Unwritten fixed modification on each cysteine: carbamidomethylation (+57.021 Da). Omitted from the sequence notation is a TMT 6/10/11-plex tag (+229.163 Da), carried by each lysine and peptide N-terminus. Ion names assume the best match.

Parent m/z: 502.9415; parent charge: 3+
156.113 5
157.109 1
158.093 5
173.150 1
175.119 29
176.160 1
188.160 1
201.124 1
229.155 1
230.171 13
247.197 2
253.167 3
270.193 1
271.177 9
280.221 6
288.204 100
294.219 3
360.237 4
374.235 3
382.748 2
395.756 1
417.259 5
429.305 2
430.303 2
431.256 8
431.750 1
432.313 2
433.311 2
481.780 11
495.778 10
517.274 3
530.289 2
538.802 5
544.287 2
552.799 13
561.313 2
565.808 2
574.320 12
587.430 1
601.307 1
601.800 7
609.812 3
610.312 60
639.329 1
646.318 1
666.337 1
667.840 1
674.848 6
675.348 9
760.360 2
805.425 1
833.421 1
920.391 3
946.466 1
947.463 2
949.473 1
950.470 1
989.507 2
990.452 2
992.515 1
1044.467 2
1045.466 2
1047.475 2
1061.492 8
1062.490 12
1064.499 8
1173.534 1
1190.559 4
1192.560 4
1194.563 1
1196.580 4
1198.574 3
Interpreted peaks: 288.204 y2, 610.312 b6 2+, 175.119 y1, 552.799 b5 2+, 230.171 intact tag, 495.778 b4 2+, 271.177 y2-NH3, 431.256 b3 2+, 601.800 b6-NH3 2+, 158.093 y1-NH3, 294.219 b1 2+, 374.235 b2 2+, 920.391 y7, 517.274 y4, 544.287 b5-NH3 2+, 760.360 y6, 270.193 y2-H2O, 601.307 b6-H2O 2+, 646.318 y5, 157.109 y1-H2O, 587.430 b1
Candidate: KCNENDIR [0.99]
PTMs: only the fixed ones; Molecular formula: C56[13C]8H109N17[15N]2O20S; Calculated monoisotopic mass: 1505.8026 Da; Cleavages seen: 7 of 7; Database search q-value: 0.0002; Organism: Rattus norvegicus; Order taken from the database: none

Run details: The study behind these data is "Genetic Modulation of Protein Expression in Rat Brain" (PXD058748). Derived from Rattus norvegicus. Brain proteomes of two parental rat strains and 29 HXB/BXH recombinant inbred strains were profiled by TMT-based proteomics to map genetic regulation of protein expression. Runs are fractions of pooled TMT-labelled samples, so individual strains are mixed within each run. Recorded for this sample: material: whole brain. Cleaved with trypsin. How were the spectra acquired? On Orbitrap Fusion, using HCD.